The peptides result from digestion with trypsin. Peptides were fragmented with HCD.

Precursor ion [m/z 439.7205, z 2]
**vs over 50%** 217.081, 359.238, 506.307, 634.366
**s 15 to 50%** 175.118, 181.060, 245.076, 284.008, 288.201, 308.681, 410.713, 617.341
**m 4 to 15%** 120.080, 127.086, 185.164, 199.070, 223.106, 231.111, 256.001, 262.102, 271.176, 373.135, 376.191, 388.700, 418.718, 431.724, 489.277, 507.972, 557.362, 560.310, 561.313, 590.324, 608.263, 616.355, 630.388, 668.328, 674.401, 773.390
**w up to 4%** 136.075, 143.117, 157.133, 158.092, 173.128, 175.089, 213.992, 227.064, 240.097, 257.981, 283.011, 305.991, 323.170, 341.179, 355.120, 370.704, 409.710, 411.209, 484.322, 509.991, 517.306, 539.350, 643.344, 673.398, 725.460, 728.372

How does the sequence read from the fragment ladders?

The precursor at m/z 439.7205, charge 2+, has a neutral mass of 877.426 Da.

We read the y series from the C-terminus, starting from water plus a proton (19.018):
y1 175.118: +156.100 = R
y2 288.201: +113.083 = L/I
y3 359.238: +71.037 = A
y4 506.307: +147.069 = F
y5 634.366: +128.059 = Q
Gap from the last y ion to MH+: 244.07 = possibly D + E (order not shown)

With a proton (1.007) as the starting point, the b ladder from the N-terminus reads:
b2 245.076: +244.069 = possibly D + E, or M(+15.99) + P (order not shown)
b3 373.135: +128.059 = Q

The steps fix {244.069}QFALR, where a mass stands for residues that they leave open. Each L may be isoleucine.

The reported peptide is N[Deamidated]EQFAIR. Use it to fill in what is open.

244.069 Da is N[Deamidated]E, whose residues add up to 244.070.
Its calculated mass is 877.429 Da, and the precursor gives 877.426.

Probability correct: 99%
Assigned peaks:
immonium F	120.080
y1-NH3	158.092
y1	175.118
a2	217.081
b2-H2O	227.064
b2	245.076
y2-NH3	271.176
y2	288.201
b3-H2O	355.120
y3	359.238
b3	373.135
y4-NH3	489.277
y4	506.307
y5-NH3	617.341
y5	634.366